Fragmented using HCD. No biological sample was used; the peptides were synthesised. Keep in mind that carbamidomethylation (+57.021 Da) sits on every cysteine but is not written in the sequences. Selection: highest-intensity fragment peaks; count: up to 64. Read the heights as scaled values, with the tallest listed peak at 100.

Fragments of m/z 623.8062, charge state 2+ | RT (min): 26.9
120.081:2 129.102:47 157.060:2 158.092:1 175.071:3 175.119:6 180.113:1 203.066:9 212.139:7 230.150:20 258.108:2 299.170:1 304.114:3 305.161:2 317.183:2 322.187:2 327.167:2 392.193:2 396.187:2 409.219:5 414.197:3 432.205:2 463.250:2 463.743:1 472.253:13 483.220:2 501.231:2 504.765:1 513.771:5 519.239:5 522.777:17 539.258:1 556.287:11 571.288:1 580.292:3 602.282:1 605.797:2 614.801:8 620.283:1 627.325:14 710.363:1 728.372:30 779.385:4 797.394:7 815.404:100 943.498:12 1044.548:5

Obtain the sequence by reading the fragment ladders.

Charge 2+ and m/z 623.8062 put the neutral mass of the precursor at 1245.598 Da.

From a start of water plus a proton (19.018), the y ions read from the C-terminal end:
y1 175.119: +156.101 = R
y2 322.187: +147.068 = F
y3 409.219: +87.032 = S
y4 556.287: +147.068 = F
y5 627.325: +71.038 = A
y6 728.372: +101.047 = T
y7 815.404: +87.032 = S
y8 943.498: +128.094 = K
y9 1044.548: +101.050 = T
Delta mass, final y ion to intact peptide (MH+): 202.06 = tentatively D + S, order unknown

The b series is read from the N-terminus and starts from a proton (1.007):
b2 203.066: +202.059 = tentatively A + M, or D + S, order unknown
b3 304.114: +101.048 = T
b4 432.205: +128.091 = K
b5 519.239: +87.034 = S
b6 620.283: +101.044 = T

These steps get as far as [202.059]TKSTAFSFR, leaving the gaps open.

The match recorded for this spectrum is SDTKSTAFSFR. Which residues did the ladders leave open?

The gap of 202.059 is SD, calculated 202.059.
The peptide's calculated mass is 1245.599 Da.

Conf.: 99%
Annotated peaks: 120.081 = imm. F | 158.092 = y1-NH3 | 175.071 = a2 | 175.119 = y1 | 203.066 = b2 | 212.139 = internal TK-H2O | 230.150 = internal TK | 299.170 = internal TKS-H2O | 304.114 = b3 | 305.161 = y2-NH3 | 317.183 = internal TKS | 322.187 = y2 | 392.193 = y3-NH3 | 409.219 = y3 | 414.197 = b4-H2O | 432.205 = b4 | 463.250 = y8-H2O(2+) | 463.743 = y8-NH3(2+) | 472.253 = y8(2+) | 501.231 = b5-H2O | 513.771 = y9-H2O(2+) | 519.239 = b5 | 522.777 = y9(2+) | 539.258 = y4-NH3 | 556.287 = y4 | 571.288 = y10-H2O(2+) | 580.292 = y10(2+) | 602.282 = b6-H2O | 614.801 = prec-H2O(2+) | 620.283 = b6 | 627.325 = y5 | 710.363 = y6-H2O | 728.372 = y6 | 797.394 = y7-H2O | 815.404 = y7 | 943.498 = y8 | 1044.548 = y9